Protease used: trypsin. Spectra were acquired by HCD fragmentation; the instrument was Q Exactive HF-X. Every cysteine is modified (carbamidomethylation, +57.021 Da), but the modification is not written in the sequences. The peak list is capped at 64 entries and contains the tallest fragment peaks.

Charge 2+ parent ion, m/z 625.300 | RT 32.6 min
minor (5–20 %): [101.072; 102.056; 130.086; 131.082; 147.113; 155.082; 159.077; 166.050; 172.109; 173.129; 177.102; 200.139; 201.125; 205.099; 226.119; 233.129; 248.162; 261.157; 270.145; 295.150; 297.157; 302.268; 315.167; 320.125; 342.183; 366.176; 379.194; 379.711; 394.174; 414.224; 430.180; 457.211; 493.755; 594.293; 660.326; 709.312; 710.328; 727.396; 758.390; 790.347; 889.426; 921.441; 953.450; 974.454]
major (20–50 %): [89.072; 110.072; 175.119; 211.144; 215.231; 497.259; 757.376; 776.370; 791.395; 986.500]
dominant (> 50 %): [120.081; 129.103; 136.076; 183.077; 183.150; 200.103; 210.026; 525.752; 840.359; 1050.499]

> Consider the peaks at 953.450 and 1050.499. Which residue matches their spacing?
Here the gap is 97.049, a match for proline (P) with its residue mass of 97.053.

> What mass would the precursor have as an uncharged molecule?
1248.585 Da = 2 × (m/z − 1.00728).

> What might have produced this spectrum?
AQPIMDSM[Oxidation]VNK
Confidence: high

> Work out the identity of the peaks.
129.103: y1-H2O | 200.103: b2 | 525.752: y9 2+ | 1050.499: y9 | 183.077: b2-NH3 | 840.359: y7 | 986.500: y9-CH4SO | 493.755: y9-CH4SO 2+ | 147.113: y1 | 953.450: y8 | 594.293: y5 | 457.211: int PIMD | 172.109: a2 | 261.157: y2 | 297.157: b3 | 342.183: int PIM | 101.072: imm(Q) | 130.086: y1-NH3